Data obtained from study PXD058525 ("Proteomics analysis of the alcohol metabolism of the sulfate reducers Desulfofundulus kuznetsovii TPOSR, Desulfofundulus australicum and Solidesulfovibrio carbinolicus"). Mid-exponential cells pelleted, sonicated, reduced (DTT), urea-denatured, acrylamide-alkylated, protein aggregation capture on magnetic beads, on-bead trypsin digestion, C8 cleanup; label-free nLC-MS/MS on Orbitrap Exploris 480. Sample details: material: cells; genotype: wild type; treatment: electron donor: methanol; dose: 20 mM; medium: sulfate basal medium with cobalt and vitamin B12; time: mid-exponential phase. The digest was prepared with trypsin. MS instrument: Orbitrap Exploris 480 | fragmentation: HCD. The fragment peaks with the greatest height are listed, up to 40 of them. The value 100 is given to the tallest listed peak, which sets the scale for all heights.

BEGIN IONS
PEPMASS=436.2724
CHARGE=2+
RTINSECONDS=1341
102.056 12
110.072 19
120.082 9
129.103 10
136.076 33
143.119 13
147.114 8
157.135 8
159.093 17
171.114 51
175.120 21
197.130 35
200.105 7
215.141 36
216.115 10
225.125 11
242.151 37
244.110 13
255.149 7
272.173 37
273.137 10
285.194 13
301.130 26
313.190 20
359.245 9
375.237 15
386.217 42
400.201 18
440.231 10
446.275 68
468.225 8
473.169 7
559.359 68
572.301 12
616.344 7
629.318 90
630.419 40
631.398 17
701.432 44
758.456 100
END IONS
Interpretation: LGAAIASLR - 99%
PTMs: none; Molecular formula: C38H70N12O11; Mass error: +1.8 ppm; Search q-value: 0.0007; Protein: Sensor histidine kinase (C3Y92_11320, A0A4P6HR84)
Labelled peaks:
* 175.120 = y1
* 375.237 = y3
* 446.275 = y4
* 559.359 = y5
* 701.432 = y7
* 758.456 = y8
* 171.114 = b2
* 242.151 = b3
* 313.190 = b4
* 143.119 = a2
* 285.194 = a4
* 200.105 = int. GAA